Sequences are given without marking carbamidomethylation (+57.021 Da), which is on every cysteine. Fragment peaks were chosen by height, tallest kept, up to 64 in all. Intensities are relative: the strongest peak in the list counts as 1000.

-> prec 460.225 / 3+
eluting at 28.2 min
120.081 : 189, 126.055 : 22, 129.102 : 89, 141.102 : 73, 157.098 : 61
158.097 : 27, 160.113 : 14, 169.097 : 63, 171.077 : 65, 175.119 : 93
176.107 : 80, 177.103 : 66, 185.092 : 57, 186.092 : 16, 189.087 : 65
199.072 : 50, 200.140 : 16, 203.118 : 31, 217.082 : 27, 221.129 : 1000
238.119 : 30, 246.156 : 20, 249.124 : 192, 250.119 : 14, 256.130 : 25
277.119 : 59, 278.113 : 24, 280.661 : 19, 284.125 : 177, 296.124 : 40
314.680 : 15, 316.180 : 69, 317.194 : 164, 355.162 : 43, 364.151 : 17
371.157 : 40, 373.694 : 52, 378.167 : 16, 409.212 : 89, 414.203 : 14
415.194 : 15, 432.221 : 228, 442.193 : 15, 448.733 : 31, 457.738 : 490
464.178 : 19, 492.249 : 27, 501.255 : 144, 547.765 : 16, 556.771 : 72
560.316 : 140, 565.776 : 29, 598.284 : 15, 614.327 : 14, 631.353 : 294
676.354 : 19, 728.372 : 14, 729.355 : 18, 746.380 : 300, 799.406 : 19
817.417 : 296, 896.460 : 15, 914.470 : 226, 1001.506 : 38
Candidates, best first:
1. TFESPADAKDAAR (confidence 0.99)
Modified residues: none
Intensity explained: 90%
Measured neutral mass: 1377.653 Da
Residues whose order the peaks leave open: T1-F2
Annotated peaks: 120.081 -> immonium F, 141.102 -> int PA-CO, 157.098 -> int SP-CO, 169.097 -> int PA, 175.119 -> y1, 185.092 -> int SP, 189.087 -> int ES-CO, 199.072 -> int ES-H2O, 200.140 -> int AK, 217.082 -> int ES, 221.129 -> a2, 238.119 -> int SPA-H2O, 246.156 -> y2, 249.124 -> b2, 256.130 -> int SPA, 277.119 -> int FE, 280.661 -> y5²⁺, 284.125 -> int PAD, 316.180 -> y6²⁺, 317.194 -> y3, 355.162 -> int PADA, 364.151 -> int FES, 371.157 -> int SPAD, 373.694 -> y7²⁺, 378.167 -> b3, 409.212 -> y8²⁺, 415.194 -> y4-NH3, 432.221 -> y4, 448.733 -> y9-H2O²⁺, 457.738 -> y9²⁺, 492.249 -> y10-H2O²⁺, 501.255 -> y10²⁺, 556.771 -> y11-H2O²⁺, 560.316 -> y5, 565.776 -> y11²⁺, 598.284 -> int PADAKD, 614.327 -> y6-NH3, 631.353 -> y6, 728.372 -> y7-H2O, 729.355 -> y7-NH3, 746.380 -> y7, 799.406 -> y8-H2O, 817.417 -> y8, 896.460 -> y9-H2O, 914.470 -> y9, 1001.506 -> y10

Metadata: Sample origin: Homo sapiens. Sample details: clinical group: histologically normal; time: fetal; material: liver; extract: basic reversed-phase peptide fractionation; method: basic reversed-phase fractionation, LTQ Orbitrap Elite; fraction: 05. Fragmentation type: HCD.